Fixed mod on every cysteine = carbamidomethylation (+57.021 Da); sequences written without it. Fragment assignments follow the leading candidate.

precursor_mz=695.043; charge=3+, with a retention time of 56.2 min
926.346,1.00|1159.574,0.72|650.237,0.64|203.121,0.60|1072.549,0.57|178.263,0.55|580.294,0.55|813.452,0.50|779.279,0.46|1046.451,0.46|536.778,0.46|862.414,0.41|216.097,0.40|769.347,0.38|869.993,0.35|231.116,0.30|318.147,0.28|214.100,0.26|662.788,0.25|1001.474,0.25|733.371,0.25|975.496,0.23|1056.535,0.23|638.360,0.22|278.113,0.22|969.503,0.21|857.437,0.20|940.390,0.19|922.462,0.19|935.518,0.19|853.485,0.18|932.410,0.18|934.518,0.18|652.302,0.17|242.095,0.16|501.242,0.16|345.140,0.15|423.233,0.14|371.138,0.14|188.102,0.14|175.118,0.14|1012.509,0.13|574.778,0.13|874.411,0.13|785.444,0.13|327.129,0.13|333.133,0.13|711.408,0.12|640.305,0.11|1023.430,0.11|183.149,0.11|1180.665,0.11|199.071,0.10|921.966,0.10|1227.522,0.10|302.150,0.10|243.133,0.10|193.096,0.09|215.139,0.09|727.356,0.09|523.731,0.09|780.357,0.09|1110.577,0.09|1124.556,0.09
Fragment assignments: y15++ at 813.452 | b2 at 216.097 | y16++ at 869.993 | y6 at 638.360 | y8 at 853.485 | y17++ at 934.518 | b3 at 345.140 | a2 at 188.102 | b3-H2O at 327.129 | y13++ at 711.408 | y11 at 1180.665 | b2-NH3 at 199.071
Peptide call: NTEIGFLQDVLSKPHGTVK - 0.90
Modifications: none; Formula: C93H151N25O29; Cleavages seen: 7 of 18; Protein match: Aspartate--tRNA ligase, mitochondrial (DARS2, A0A096N1C4); Residues: 350-368; Measured neutral mass: 2082.107 Da; Order not shown by the fragments: N1-T2, G5-F6, L7-Q8, D9-L11, S12-K13, P14-K19
Apparently also in the isolation window: MVSPIESAEDLAK [z=2] - b2 at 231.116 | b3 at 318.147 | y7 at 733.371 | y8 at 862.414 | y9 at 975.496 | y10 at 1072.549 | y11 at 1159.574

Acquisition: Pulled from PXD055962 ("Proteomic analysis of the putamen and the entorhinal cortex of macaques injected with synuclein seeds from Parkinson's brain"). Sample details: organism: Papio (baboon). The digest was prepared with trypsin. The instrument was Orbitrap Fusion Lumos, and the fragmentation method was HCD.